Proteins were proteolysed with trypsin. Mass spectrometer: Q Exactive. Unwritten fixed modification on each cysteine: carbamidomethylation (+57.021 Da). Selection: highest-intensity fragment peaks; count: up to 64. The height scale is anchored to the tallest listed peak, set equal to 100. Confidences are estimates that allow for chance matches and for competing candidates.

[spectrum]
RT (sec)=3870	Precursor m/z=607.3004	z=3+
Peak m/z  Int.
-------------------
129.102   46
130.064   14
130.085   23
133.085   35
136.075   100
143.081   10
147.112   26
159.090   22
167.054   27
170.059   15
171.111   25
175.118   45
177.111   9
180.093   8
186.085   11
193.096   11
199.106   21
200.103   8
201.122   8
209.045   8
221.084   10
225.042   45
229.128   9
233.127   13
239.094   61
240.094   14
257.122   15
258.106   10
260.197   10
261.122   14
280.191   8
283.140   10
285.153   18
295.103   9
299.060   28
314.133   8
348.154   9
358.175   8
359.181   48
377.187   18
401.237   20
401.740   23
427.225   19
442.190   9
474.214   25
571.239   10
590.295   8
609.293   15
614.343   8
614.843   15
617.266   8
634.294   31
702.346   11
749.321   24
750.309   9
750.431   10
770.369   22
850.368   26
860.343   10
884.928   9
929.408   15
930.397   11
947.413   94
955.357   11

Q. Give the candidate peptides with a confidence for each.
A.
1) VGQAAIGYIPTDQEW[Oxidation]R (prob. 0.90)

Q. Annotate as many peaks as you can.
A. 175.118 y1 +R, 377.187 y2 +W[Oxidation], 634.294 y4 +QE, 749.321 y5 +D, 850.368 y6 +T, 947.413 y7 +P, 474.214 y7(2+), 285.153 b3 +VGQ, 427.225 b5 +AA, 359.181 y2-H2O, 617.266 y4-NH3, 929.408 y7-H2O, 930.397 y7-NH3, 129.102 a2, 257.122 GQA internal, 314.133 PTD internal, 442.190 PTDQ internal, 136.075 imm. Y, 159.090 imm. W

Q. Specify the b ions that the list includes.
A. b3 and b5.

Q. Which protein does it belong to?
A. Putative Nitrite oxidoreductase, beta subunit (NITMOv2_4027, A0A0K2GHK9), residues 120 to 135; it is shared, with other genes numbering 4.

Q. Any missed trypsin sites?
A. Zero.

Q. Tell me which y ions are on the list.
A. y1, y2, y4, y5, y6 and y7.